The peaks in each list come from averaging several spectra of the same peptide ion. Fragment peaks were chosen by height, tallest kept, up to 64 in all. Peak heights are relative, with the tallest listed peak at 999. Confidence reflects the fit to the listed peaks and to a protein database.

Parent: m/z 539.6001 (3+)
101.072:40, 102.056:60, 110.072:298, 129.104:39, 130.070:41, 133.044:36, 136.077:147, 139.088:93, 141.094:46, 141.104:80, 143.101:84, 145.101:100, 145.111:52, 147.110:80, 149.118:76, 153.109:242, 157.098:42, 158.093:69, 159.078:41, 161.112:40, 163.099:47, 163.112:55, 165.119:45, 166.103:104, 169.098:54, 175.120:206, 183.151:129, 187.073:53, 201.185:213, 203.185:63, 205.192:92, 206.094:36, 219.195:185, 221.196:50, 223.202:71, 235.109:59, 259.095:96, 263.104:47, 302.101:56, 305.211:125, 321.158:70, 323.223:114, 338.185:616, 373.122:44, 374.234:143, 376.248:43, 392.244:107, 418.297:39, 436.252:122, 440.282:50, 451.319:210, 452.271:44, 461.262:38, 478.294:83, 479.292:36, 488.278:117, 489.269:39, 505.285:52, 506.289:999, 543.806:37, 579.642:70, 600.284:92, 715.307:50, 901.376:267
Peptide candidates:
1. [+304.2054]-SNPLGEDFDYR - 0.99
PTMs: an iTRAQ 8-plex tag on the N-terminus | Calculated mass: 1615.7785 Da | Cleavages seen: 7 of 10 | Protein: Catalase-peroxidase (katG, P13029) | Location: 53-63 | Residues the ladder does not order: P3-L4, G5-E6, F8-D9
Annotated peaks: [(102.056, "Imm-E"), (136.077, "Imm-Y"), (158.093, "y(1)-NH3"), (159.078, "int. GE-CO"), (175.120, "y(1)"), (187.073, "int. GE"), (235.109, "int. DF-CO"), (263.104, "int. DF"), (302.101, "int. GED"), (305.211, "intact tag"), (321.158, "y(2)-NH3"), (338.185, "y(2)"), (392.244, "b(1)"), (478.294, "a(2)"), (479.292, "a(2)+i"), (488.278, "b(2)-H2O"), (489.269, "b(2)-NH3"), (506.289, "b(2)"), (600.284, "y(4)"), (715.307, "y(5)"), (901.376, "y(7)")]

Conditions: The sample under study is from Escherichia coli. The spectra were recorded with HCD fragmentation.